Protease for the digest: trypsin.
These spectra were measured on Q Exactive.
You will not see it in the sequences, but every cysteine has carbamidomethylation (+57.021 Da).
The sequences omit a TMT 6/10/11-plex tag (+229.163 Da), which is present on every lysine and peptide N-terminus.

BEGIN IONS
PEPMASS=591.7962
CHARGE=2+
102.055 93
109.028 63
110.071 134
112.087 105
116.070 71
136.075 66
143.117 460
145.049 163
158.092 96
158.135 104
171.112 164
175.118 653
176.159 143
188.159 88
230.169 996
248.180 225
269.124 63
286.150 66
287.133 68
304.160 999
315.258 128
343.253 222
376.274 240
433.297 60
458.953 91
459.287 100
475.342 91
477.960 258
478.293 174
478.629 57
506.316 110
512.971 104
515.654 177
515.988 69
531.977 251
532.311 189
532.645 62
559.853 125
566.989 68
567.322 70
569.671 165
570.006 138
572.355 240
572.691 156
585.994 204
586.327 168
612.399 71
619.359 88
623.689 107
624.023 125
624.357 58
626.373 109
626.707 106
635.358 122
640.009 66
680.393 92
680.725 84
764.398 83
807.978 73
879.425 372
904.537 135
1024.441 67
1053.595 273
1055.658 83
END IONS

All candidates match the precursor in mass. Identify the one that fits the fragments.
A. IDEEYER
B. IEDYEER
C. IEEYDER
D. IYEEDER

Final answer: D, IYEEDER.

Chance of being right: 0.99
Fragment matches: E immonium 102.06, R-NH3 immonium 112.09, Y immonium 136.08, y1-NH3 158.09, y1 175.12, cleaved tag 230.17, y2-H2O 286.15, y2-NH3 287.13, y2 304.16, a1 315.26, b1 343.25, b2 506.32, b3 635.36, b4 764.40, b5 879.43